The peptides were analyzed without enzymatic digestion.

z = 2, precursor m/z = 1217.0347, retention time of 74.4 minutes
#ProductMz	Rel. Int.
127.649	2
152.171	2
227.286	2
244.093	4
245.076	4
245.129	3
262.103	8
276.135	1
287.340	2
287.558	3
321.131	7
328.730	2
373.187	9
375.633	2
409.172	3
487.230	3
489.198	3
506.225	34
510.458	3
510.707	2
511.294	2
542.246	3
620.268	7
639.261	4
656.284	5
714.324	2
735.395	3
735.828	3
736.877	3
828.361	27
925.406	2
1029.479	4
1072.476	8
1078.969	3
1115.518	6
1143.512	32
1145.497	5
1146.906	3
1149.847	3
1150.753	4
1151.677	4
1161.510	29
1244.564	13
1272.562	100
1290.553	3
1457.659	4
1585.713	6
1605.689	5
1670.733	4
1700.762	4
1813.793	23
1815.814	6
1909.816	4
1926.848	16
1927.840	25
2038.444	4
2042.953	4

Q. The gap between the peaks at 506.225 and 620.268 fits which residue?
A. The match is asparagine (N): gap 114.043, residue mass 114.043.

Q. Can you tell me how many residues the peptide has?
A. Residue count: 22.

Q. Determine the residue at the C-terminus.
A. That is aspartate (D).

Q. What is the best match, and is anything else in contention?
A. (ac)-AQSRDGGNPFAEPSELDNPFQD, 99%

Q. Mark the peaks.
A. 262.103 is y2, 409.172 is y3, 506.225 is y4, 620.268 is y5, 1161.510 is y10, 1290.553 is y11, 1605.689 is y14, 714.324 is b7, 828.361 is b8, 925.406 is b9, 1072.476 is b10, 1143.512 is b11, 1272.562 is b12, 1585.713 is b15, 1813.793 is b17, 1927.840 is b18, 244.093 is y2-H2O, 245.076 is y2-NH3, 489.198 is y4-NH3, 1815.814 is y17-H2O, 1909.816 is b18-H2O, 1115.518 is a11, 1244.564 is a12, 245.129 is PF internal, 276.135 is FQ internal, 373.187 is PFQ internal, 487.230 is NPFQ internal, 542.246 is PSELD internal, 656.284 is PSELDN internal

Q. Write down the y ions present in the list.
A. y2, y3, y4, y5, y10, y11 and y14.

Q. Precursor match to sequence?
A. The mass error is +1.3 ppm, as the calculated m/z is 1217.0331.

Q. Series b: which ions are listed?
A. b7, b8, b9, b10, b11, b12, b15, b17 and b18.